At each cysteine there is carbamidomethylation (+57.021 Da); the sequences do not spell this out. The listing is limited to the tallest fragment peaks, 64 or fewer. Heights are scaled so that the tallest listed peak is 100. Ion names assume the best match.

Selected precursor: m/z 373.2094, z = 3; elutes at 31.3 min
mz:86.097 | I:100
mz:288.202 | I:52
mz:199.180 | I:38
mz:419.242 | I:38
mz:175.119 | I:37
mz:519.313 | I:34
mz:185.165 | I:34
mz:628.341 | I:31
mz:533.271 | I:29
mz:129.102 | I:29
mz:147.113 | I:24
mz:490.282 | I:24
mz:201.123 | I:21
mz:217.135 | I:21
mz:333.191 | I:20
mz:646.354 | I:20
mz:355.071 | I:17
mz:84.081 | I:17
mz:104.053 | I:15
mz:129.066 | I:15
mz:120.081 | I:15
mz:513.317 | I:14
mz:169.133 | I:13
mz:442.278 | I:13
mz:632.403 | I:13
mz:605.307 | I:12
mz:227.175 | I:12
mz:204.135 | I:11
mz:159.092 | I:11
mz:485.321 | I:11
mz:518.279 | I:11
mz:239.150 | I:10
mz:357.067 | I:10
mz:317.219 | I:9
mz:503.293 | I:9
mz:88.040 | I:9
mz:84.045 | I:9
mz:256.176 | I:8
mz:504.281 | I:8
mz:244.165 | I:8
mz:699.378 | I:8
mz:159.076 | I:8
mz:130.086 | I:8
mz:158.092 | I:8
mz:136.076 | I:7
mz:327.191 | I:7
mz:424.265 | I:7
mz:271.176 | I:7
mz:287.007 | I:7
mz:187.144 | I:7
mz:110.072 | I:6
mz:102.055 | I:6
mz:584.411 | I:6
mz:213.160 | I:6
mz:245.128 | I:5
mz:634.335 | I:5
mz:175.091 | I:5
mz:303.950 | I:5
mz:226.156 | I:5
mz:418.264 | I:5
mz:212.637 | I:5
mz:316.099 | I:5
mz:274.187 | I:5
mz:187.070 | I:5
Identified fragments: 86.097 is L/I immonium, 88.040 is D immonium, 104.053 is M immonium, 120.081 is b2-NH3^2+, 158.092 is y1-NH3, 159.076 is internal SA, 175.119 is y1, 187.070 is internal AD, 212.637 is b4-H2O^2+, 239.150 is b2-NH3, 256.176 is b2, 271.176 is y2-NH3, 288.202 is y2, 419.242 is y3, 424.265 is b4-H2O, 442.278 is b4, 485.321 is a5, 490.282 is y4, 513.317 is b5, 605.307 is y5, 628.341 is b6, 699.378 is b7
Possible sequences:
* VRVSADAMLR [99%]
Modifications: none; Chemical formula: C46H84N16O14S; Monoisotopic mass: 1116.6074 Da; Precursor mass error: -0.9 ppm; Intensity explained: 44%; Protein's organism: Mus musculus; Observed mass: 1116.606 Da; Order taken from the database: V1-R2, V3-S4

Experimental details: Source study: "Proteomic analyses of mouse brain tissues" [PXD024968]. Sample from Mus musculus. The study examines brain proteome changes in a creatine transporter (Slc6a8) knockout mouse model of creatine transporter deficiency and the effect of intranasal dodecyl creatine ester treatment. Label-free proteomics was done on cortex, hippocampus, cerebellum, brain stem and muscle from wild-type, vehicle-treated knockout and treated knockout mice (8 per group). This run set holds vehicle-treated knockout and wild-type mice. Proteins were subjected to digestion with trypsin. Tandem mass spectra were obtained on Q Exactive HF by means of HCD fragmentation.